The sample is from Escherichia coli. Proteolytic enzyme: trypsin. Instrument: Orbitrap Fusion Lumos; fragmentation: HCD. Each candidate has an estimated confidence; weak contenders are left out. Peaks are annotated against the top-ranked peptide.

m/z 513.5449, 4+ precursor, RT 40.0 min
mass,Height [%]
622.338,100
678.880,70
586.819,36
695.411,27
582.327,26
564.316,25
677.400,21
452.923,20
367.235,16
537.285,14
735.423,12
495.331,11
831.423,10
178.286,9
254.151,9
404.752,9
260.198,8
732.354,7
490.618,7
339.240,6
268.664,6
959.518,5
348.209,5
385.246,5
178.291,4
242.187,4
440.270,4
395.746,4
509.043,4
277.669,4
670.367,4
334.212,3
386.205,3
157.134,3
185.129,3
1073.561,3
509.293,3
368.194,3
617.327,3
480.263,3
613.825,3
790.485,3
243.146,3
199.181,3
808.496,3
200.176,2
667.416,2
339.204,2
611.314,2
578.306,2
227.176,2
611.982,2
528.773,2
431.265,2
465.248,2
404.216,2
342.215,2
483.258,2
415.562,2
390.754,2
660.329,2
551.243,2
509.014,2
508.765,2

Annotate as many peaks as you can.
157.134 (int LA-CO) | 185.129 (int LA) | 199.181 (int IL-CO) | 227.176 (int IL) | 243.146 (int NK) | 339.204 (b7-H2O^2+) | 342.215 (int VNK) | 348.209 (b7^2+) | 368.194 (b4-H2O) | 386.205 (b4) | 395.746 (b8-H2O^2+) | 404.216 (y3) | 404.752 (b8^2+) | 431.265 (b9-H2O^2+) | 440.270 (b9^2+) | 452.923 (y12^3+) | 465.248 (b5-H2O) | 480.263 (y8^2+) | 483.258 (b5) | 490.618 (y13^3+) | 509.043 (parent-H2O^4+) | 509.293 (parent-NH3^4+) | 528.773 (y9-NH3^2+) | 537.285 (y9^2+) | 564.316 (b6-H2O) | 578.306 (y10-NH3^2+) | 582.327 (b6) | 586.819 (y10^2+) | 613.825 (y11-NH3^2+) | 617.327 (y5) | 622.338 (y11^2+) | 667.416 (a7) | 670.367 (y12-NH3^2+) | 677.400 (b7-H2O) | 678.880 (y12^2+) | 695.411 (b7) | 732.354 (y6) | 735.423 (y13^2+) | 790.485 (b8-H2O) | 808.496 (b8) | 831.423 (y7) | 959.518 (y8) | 1073.561 (y9)

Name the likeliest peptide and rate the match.
EGKAPVILAVNKVDNVQEK
P(correct): 99%

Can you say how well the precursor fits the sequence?
By calculation the m/z is 513.5428, which means an error of +4.0 ppm.

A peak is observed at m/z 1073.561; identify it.
Ion: y9. m/z: 1073.561. Corresponds to the last 9 residues (NKVDNVQEK), charge 1+.

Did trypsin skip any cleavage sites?
2, namely after K3 and K12.